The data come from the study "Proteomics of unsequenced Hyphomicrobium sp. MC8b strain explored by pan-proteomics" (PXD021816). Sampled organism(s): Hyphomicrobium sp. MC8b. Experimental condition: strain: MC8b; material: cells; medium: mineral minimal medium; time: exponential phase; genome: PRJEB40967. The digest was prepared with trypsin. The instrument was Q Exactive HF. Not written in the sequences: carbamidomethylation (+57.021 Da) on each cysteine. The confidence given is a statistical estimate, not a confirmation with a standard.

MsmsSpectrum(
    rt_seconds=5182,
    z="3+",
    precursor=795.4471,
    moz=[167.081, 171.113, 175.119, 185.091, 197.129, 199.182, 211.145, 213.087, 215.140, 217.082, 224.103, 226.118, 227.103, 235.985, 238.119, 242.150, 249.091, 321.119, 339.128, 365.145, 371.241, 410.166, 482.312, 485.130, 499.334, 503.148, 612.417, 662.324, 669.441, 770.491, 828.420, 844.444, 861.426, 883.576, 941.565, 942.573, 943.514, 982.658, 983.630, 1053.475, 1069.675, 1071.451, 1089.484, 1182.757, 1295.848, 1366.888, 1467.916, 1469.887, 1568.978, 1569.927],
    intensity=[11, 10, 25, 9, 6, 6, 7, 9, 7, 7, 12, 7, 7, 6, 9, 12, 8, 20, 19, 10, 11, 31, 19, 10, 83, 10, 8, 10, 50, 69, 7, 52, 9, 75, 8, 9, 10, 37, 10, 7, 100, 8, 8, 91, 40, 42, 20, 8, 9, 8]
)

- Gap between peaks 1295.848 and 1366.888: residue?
  Peak-to-peak difference 71.040; matches alanine (A), residue mass 71.037.

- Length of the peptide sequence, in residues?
  24 residues in total.

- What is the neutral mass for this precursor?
  M = (m/z − 1.00728) × 3 = 2383.319 Da.

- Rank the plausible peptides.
  DGPSAGIAM(+15.99)TTAIISVLTGIPVRK [confident, 99%]

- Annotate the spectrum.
  167.081 PS-H2O internal; 171.113 GI internal; 185.091 PS internal; 197.129 PV internal; 211.145 IP internal; 215.140 LT internal; 242.150 AGI internal; 249.091 M(+15.99)T internal; 339.128 b4-H2O; 410.166 b5-H2O; 482.312 y4-NH3; 499.334 y4; 612.417 y5; 669.441 y6; 770.491 y7; 883.576 y8; 941.565 y18-H2O++; 982.658 y9; 1069.675 y10; 1089.484 b12; 1182.757 y11; 1295.848 y12; 1366.888 y13; 1467.916 y14; 1568.978 y15

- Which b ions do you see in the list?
  b12.

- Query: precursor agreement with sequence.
  From the calculated m/z, 795.4454, an error of +2.1 ppm follows.

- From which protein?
  Lon protease (lon, A0A1I7NGD9, Hyphomicrobium facile), residues 680 to 703; the same sequence is also encoded elsewhere (other genes: 1).

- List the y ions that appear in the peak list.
  y4, y5, y6, y7, y8, y9, y10, y11, y12, y13, y14 and y15.